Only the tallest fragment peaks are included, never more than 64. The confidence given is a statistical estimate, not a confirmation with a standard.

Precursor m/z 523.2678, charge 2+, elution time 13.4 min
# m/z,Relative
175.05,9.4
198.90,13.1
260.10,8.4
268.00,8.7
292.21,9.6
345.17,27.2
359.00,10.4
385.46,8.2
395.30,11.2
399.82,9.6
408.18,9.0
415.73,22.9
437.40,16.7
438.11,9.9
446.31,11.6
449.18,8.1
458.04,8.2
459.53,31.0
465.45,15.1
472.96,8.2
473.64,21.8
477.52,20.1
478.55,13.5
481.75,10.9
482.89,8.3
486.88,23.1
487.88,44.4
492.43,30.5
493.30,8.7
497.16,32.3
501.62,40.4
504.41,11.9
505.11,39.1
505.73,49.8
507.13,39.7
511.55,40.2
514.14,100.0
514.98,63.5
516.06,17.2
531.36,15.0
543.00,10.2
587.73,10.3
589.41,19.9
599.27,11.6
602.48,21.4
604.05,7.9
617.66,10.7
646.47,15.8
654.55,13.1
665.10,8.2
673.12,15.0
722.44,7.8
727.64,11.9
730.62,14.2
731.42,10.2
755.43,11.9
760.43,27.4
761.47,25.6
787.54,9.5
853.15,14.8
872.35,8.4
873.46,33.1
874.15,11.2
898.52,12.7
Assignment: ATINDGEAVR (99%)
Modified residues: none; Elemental formula: C42H72N14O17; Theoretical neutral mass: 1044.5200 Da; Mass error: +1.0 ppm; Share of listed intensity explained: 27%; Source protein: BIG2 domain-containing protein (CPZ25_008880, A0A4P9C7E5); Precursor neutral mass: 1044.521 Da; Residues the ladder does not order: G6-E7, A8-V9
Matched peaks: 175.05: y1, 345.17: y3, 437.40: y8++, 487.88: y9++, 497.16: b5-H2O, 514.14: precursor-H2O++, 531.36: y5, 646.47: y6, 755.43: b8-NH3, 760.43: y7, 873.46: y8

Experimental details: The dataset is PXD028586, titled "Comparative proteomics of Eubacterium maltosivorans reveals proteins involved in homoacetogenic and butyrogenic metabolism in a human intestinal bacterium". Species of origin: Eubacterium maltosivorans. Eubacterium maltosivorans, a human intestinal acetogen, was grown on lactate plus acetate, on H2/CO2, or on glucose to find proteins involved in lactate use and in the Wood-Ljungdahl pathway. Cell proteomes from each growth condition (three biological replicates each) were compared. Sample details: material: cells; time: late exponential phase. Proteins were cut into peptides with trypsin. The mass spectrometer used was LTQ Orbitrap, with CID as the fragmentation method. Fragment tolerance: 0.5 m/z.